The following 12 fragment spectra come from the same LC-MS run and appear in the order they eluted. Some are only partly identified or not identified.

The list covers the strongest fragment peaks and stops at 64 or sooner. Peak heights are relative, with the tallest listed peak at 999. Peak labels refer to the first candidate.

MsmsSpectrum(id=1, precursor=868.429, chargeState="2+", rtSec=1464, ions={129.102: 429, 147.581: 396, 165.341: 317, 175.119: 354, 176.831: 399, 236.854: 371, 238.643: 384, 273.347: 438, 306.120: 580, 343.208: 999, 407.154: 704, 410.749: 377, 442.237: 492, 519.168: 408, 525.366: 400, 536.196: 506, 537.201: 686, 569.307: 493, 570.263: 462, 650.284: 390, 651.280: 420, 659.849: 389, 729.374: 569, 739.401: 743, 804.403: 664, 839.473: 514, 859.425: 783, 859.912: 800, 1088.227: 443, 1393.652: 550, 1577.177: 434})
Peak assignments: [(175.12, "y1"), (306.12, "b3"), (343.21, "y3"), (569.31, "y5"), (804.40, "y15-NH3++"), (859.43, "p-H2O++"), (859.91, "p-NH3++"), (1393.65, "b13")]
Top candidate: [Gln->pyro-Glu]-QGHPVSGTYTRPEPAR [90%]
Explained intensity: 33%
Protein: Sulfurtransferase (LOC115576048, A0A671WIK7)
Residues: 140-155
Residues the ladder does not order: Q1-H3, P4-R11, P12-E13, P14-A15

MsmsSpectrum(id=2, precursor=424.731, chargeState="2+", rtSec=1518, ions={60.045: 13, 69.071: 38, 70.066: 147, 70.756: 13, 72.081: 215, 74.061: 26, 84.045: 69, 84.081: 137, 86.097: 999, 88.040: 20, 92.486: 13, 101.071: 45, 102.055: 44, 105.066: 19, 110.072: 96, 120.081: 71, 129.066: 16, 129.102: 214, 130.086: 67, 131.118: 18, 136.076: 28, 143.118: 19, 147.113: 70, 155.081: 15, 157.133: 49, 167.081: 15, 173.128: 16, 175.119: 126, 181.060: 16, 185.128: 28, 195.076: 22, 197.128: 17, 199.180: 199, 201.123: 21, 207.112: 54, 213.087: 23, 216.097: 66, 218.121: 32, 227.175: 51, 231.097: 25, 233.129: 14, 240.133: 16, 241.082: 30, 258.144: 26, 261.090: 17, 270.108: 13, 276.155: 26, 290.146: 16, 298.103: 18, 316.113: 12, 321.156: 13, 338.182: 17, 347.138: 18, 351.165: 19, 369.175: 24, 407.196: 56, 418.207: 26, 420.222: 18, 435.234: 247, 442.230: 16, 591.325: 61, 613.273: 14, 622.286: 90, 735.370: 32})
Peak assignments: [(60.05, "immonium S"), (84.05, "immonium E-H2O"), (84.08, "immonium K-NH3"), (86.10, "immonium L/I"), (101.07, "immonium Q"), (102.06, "immonium E"), (129.10, "y1-H2O"), (130.09, "y1-NH3"), (147.11, "y1"), (173.13, "int LS-CO"), (199.18, "a2"), (201.12, "int LS"), (216.10, "int SQ"), (227.18, "b2"), (258.14, "y2-H2O"), (261.09, "int ME"), (276.16, "y2"), (347.14, "int SQM"), (407.20, "y3"), (622.29, "y5"), (735.37, "y6")]
Top candidate: ILSQMEK [70%]

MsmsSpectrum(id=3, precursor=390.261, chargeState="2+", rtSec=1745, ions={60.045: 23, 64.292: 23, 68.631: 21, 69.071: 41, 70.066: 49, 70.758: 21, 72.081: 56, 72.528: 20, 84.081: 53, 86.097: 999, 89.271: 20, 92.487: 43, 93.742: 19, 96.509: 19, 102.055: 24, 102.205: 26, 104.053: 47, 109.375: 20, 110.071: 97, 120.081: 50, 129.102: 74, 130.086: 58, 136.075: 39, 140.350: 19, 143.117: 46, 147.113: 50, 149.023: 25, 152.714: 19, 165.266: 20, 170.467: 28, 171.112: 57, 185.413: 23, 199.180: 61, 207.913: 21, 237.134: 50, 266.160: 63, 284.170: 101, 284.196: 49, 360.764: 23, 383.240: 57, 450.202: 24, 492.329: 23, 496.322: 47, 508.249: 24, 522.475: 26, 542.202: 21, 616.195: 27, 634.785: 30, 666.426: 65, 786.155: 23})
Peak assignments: [(72.08, "immonium V"), (84.08, "immonium K-NH3"), (86.10, "immonium L/I"), (110.07, "immonium H"), (129.10, "y1-H2O"), (130.09, "y1-NH3"), (143.12, "a2"), (147.11, "y1"), (171.11, "b2"), (237.13, "int VH"), (266.16, "y2-H2O"), (284.17, "y2"), (284.20, "b3"), (383.24, "y3"), (496.32, "y4"), (666.43, "y6")]
Top candidate: IGLIVHK [90%]
Explained intensity: 67%
Protein: 4-hydroxy-2-oxoglutarate aldolase, mitochondrial (HOGA1, A0A671WT36)
Residues: 206-212
Residues the ladder does not order: none

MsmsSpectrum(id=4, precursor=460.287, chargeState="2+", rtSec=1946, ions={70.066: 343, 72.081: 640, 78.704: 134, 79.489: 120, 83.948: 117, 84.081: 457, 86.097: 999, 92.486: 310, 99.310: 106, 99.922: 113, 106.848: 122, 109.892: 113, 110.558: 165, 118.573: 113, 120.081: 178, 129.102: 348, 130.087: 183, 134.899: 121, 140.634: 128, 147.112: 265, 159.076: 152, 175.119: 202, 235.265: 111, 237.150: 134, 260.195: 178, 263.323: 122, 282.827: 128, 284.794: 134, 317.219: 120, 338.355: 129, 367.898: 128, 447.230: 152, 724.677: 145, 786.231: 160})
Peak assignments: no ion series assigned
Top candidate: not identified

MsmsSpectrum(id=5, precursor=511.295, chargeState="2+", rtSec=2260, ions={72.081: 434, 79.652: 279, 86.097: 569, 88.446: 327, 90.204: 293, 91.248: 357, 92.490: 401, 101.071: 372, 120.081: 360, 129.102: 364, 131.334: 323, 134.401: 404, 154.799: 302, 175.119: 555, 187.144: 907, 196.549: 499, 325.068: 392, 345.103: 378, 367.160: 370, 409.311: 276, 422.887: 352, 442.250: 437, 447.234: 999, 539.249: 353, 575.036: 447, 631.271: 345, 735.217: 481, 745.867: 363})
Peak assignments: no ion series assigned
Top candidate: none found

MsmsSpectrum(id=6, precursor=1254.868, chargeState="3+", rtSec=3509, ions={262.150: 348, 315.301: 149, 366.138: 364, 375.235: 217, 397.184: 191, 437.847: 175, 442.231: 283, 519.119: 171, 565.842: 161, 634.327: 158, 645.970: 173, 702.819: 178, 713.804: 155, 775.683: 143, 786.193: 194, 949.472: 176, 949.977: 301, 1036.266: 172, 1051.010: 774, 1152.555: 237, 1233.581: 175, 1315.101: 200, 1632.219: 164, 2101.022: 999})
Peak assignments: no ion series assigned
Top candidate: no confident match

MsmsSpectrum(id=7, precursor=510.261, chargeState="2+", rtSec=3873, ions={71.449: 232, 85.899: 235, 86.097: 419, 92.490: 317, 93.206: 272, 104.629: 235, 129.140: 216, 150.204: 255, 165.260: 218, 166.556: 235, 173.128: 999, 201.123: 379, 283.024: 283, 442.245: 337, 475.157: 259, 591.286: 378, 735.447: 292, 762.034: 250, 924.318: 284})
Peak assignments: [(86.10, "immonium L/I"), (173.13, "a2"), (201.12, "b2"), (591.29, "y4")]
Top candidate: SLEVWTER [90%]
Explained intensity: 36%
Protein: Solute carrier family 2 member 2 (SLC2A2, A0A671YTL9)
Residues: 66-73
Residues the ladder does not order: S1-L2, E3-V4, W5-R8

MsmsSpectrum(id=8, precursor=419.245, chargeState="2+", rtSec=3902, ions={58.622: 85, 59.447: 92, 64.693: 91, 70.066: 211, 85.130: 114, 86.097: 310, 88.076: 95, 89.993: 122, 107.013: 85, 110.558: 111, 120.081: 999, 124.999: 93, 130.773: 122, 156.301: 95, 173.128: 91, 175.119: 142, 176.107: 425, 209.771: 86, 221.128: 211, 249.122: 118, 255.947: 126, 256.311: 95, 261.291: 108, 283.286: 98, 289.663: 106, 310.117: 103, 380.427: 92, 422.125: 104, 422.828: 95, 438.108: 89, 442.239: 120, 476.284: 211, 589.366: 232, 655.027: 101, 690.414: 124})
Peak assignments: [(86.10, "immonium L/I"), (120.08, "immonium F"), (175.12, "y1"), (221.13, "a2"), (249.12, "b2"), (476.28, "y4"), (589.37, "y5"), (690.41, "y6")]
Top candidate: FTLSTLR [98%]
Explained intensity: 43%
Residues the ladder does not order: S4-L6

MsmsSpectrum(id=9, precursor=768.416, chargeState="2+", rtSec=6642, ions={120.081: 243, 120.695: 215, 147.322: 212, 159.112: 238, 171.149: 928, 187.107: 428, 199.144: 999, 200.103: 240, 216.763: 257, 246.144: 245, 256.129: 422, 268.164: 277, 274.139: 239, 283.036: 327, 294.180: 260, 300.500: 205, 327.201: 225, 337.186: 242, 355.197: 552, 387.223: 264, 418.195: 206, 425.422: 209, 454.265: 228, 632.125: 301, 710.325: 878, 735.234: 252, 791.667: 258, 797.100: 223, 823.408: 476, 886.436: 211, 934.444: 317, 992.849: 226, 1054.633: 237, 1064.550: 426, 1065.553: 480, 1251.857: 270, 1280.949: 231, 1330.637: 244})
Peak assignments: [(120.08, "immonium F"), (159.11, "int VS-CO"), (171.15, "a2"), (187.11, "int VS"), (199.14, "b2"), (256.13, "int VSS-H2O"), (268.16, "b3-H2O"), (274.14, "int VSS"), (294.18, "y2"), (355.20, "b4-H2O"), (387.22, "int SSVL"), (454.27, "b5-H2O"), (710.33, "y6"), (823.41, "y7"), (934.44, "y8-NH3"), (1064.55, "y9"), (1065.55, "y9 isotope")]
Top candidate: VVSSVLQLGNMNFK [90%]
Explained intensity: 60%
Protein: Myosin-9 (MYH9, A0A671YF00)
Residues: 338-351
Residues the ladder does not order: S3-V5, L6-Q7, G9-N12, F13-K14

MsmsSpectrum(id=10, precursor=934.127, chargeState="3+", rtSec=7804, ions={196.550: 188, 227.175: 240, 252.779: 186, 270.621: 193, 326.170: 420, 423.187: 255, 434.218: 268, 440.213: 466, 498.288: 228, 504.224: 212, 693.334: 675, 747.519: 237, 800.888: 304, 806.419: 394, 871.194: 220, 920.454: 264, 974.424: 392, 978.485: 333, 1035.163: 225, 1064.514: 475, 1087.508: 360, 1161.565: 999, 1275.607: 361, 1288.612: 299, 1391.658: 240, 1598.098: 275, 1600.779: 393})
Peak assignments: [(227.18, "int LL"), (326.17, "int PLD"), (434.22, "y3"), (440.21, "int PLDN"), (693.33, "y6"), (800.89, "y15++"), (806.42, "y7"), (920.45, "y8"), (974.42, "b9"), (1064.51, "y10"), (1087.51, "b10"), (1161.57, "y11"), (1275.61, "y12"), (1600.78, "y15")]
Top candidate: MGLSNQDEVLLPLDNPSGNITGTVC[Carbamidomethyl]R [90%]
Explained intensity: 66%
Protein: Uricase (uox, A0A671YRD6)
Residues: 268-293
Residues the ladder does not order: M1-V9, P12-D14, S17-G18, T21-T23, V24-R26

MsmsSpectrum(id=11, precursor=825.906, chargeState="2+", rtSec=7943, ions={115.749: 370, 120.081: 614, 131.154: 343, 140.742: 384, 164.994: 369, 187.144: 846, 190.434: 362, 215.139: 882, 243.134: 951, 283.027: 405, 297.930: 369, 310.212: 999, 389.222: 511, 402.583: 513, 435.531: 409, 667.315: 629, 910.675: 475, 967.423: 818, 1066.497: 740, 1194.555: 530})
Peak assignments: [(187.14, "a2"), (215.14, "b2"), (243.13, "int LE"), (310.21, "b3-H2O"), (667.32, "y5"), (967.42, "y8"), (1066.50, "y9"), (1194.56, "y10")]
Top candidate: LTLEQVNDAIEM[Oxidation]MK [55%] or LTLEQVNDAIEMM[Oxidation]K [35%]
The peaks do not settle the modification site.
Protein: Alcohol dehydrogenase 1-like (LOC115566408, A0A671WYC0)
Residues: 382-395

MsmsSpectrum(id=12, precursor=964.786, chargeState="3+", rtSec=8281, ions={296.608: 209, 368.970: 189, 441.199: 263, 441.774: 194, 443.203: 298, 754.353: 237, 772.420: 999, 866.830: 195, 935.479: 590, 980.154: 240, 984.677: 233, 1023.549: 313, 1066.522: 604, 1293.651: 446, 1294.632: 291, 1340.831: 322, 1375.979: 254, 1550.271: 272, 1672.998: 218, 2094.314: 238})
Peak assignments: [(441.20, "int PDVE"), (443.20, "b3"), (754.35, "b6"), (772.42, "y7"), (935.48, "y8"), (1066.52, "y9"), (1293.65, "y12")]
Top candidate: QWQPDVEWTEQTAGAVMYPTALNEK [90%]
Explained intensity: 52%
Protein: NADH dehydrogenase [ubiquinone] iron-sulfur protein 2, mitochondrial (NDUFS2, A0A671UI36)
Residues: 42-66
Residues the ladder does not order: Q1-Q3, P4-V6, E7-A13, G14-V16, P19-K25

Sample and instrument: Derived from Sparus aurata. Peptides were produced with trypsin as the protease. The instrument in this experiment was Q Exactive.